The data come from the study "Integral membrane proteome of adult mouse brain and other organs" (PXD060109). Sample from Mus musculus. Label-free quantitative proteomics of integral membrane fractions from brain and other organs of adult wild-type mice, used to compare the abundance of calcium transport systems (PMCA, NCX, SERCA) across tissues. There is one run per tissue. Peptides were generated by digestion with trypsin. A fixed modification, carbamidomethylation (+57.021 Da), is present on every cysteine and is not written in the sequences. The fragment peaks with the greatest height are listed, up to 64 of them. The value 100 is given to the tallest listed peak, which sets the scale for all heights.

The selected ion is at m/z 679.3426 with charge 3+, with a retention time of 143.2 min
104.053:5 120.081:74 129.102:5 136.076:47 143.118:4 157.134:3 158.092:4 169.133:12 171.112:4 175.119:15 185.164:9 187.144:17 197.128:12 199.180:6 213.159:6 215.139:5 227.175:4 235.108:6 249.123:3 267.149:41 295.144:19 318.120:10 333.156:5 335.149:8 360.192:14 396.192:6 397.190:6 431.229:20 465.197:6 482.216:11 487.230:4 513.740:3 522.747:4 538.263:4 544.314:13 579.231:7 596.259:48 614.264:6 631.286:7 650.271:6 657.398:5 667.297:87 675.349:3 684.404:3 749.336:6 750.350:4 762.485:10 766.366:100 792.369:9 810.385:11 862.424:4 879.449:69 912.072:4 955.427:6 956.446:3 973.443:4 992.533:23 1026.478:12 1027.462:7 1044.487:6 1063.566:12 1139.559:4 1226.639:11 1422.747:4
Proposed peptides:
* FFTSMPVYAIIVANFCR (99%)
Chemical formula: C96H142N22O23S2
Theoretical neutral mass: 2035.0060 Da
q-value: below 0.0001
Neutral mass: 2035.006 Da
Order taken from the database: S4-M5, P6-V7
Assigned peaks:
104.053,immonium M
120.081,immonium F
136.076,immonium Y
143.118,internal VA-CO
158.092,y1-NH3
169.133,internal PV-CO
171.112,internal VA
175.119,y1
185.164,internal IV-CO
197.128,internal PV
199.180,internal II-CO
213.159,internal IV
227.175,internal II
235.108,internal YA
249.123,internal FT
267.149,a2
295.144,b2
318.120,y2-NH3
333.156,internal ANF
335.149,y2
360.192,internal PVY
396.192,b3
431.229,internal PVYA
482.216,y3
544.314,internal PVYAI
579.231,y4-NH3
596.259,y4
614.264,b5
650.271,y5-NH3
657.398,internal PVYAII
667.297,y5
749.336,y6-NH3
766.366,y6
792.369,b7-H2O
810.385,b7
862.424,y7-NH3
879.449,y7
973.443,b8
992.533,y8
1026.478,b9-H2O
1044.487,b9
1063.566,y9
1139.559,b10-H2O
1226.639,y10
1422.747,y12